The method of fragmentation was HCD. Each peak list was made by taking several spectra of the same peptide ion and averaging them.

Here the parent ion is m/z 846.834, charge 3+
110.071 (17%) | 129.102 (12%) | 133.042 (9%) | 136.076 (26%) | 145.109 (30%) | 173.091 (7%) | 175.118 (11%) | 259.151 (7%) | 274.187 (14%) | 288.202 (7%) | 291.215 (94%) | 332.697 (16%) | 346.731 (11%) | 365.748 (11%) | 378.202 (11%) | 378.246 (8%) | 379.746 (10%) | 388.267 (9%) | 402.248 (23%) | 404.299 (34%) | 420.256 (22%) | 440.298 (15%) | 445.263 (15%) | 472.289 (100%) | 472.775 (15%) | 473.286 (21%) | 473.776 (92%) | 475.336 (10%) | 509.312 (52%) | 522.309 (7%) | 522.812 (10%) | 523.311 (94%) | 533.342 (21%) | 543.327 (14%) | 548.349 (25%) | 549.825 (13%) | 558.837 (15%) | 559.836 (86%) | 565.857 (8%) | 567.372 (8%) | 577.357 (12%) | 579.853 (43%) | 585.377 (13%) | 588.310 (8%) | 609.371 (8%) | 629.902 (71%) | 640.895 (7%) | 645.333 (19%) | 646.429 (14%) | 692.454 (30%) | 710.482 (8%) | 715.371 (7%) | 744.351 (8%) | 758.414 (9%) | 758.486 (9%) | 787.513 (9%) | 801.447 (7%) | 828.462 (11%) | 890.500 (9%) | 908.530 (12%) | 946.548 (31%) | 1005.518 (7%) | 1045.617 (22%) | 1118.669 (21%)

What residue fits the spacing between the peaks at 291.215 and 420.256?
gap=129.041; residue=glutamate (E); residue mass=129.043

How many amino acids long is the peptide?
Number of residues: 17.

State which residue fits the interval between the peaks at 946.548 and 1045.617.
Observed 99.069, residue mass 99.068, matched to valine (V).

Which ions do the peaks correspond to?
291.215,y1
420.256,y2
692.454,y3
346.731,y3²⁺
908.530,y5
1118.669,y7
559.836,y7²⁺
609.371,y8²⁺
548.349,b2
758.486,b4
379.746,b4²⁺
445.263,b5²⁺
946.548,b6
473.776,b6²⁺
1045.617,b7
523.311,b7²⁺
579.853,b8²⁺
274.187,y1-NH3
402.248,y2-H2O
828.462,int PLTDK[iTRAQ4plex]E
136.076,imm Y
145.109,intact tag

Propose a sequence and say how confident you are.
{"[iTRAQ4plex]-MK[iTRAQ4plex]PLMGVIYVPLTDK[iTRAQ4plex]EK[iTRAQ4plex]": 0.99}

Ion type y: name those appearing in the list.
y1, y2, y3, y5, y7 and y8.

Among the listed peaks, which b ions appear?
b2, b4, b5, b6, b7 and b8.

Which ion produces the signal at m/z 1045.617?
The identity of the m/z 1045.617 peak is b7: the first 7 residues (MKPLMGV), charge 1+.